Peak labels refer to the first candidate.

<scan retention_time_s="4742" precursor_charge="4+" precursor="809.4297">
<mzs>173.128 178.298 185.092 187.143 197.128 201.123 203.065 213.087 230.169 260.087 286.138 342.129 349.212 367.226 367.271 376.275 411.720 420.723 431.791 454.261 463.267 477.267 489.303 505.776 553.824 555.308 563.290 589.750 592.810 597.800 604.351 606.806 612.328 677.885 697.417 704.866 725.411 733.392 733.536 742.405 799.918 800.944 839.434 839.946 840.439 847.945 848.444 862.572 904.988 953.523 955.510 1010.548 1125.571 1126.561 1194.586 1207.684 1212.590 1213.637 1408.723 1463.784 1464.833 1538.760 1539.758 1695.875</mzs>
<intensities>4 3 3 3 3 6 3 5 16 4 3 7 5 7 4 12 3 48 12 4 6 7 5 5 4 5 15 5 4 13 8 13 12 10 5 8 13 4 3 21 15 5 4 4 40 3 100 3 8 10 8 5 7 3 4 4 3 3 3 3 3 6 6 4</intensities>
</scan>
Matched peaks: y1 = 376.275, y2 = 733.536, y2(2+) = 367.271, y3 = 862.572, y3(2+) = 431.791, y4(2+) = 489.303, y5(2+) = 553.824, y6 = 1207.684, y6(2+) = 604.351, y7(2+) = 677.885, y8(2+) = 742.405, y9(2+) = 799.918, y10 = 1695.875, y10(2+) = 848.444, y11(2+) = 904.988, y12(2+) = 955.510, b1 = 367.226, b2 = 454.261, b3 = 555.308, b4 = 612.328, b5 = 725.411, b6 = 840.439, b6(2+) = 420.723, b7 = 953.523, b7(2+) = 477.267, b8 = 1010.548, b8(2+) = 505.776, b9 = 1125.571, b9(2+) = 563.290, b10(2+) = 606.806, y8-H2O(2+) = 733.392, y10-H2O(2+) = 839.434, b6-H2O(2+) = 411.720, b10-H2O = 1194.586, b10-H2O(2+) = 597.800, b12-H2O = 1408.723, b12-H2O(2+) = 704.866, a5 = 697.417, int SL-CO = 173.128, int PD-CO = 185.092, int SL = 201.123, int DS = 203.065, int PD = 213.087, int GDS = 260.087, int GID = 286.138, int PDE = 342.129, tag ion = 230.169
Proposed sequence: [+229.1629]-HSTGIDIGDSLTIPDEFTEDEK[+229.1629]K[+229.1629] [confident]
Monoisotopic mass: 3233.6912 Da
Precursor mass error: -0.5 ppm
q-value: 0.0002
Measured neutral mass: 3233.690 Da

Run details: The study's record names Homo sapiens and Mus musculus. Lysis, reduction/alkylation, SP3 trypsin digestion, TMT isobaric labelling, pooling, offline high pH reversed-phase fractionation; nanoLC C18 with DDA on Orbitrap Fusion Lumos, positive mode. The sample: method: TMT isobaric labelling, high pH reversed-phase fractionation, nanoLC-MS/MS DDA; fraction: fraction 10. The proteins were cleaved with trypsin. Which fragmentation method? HCD.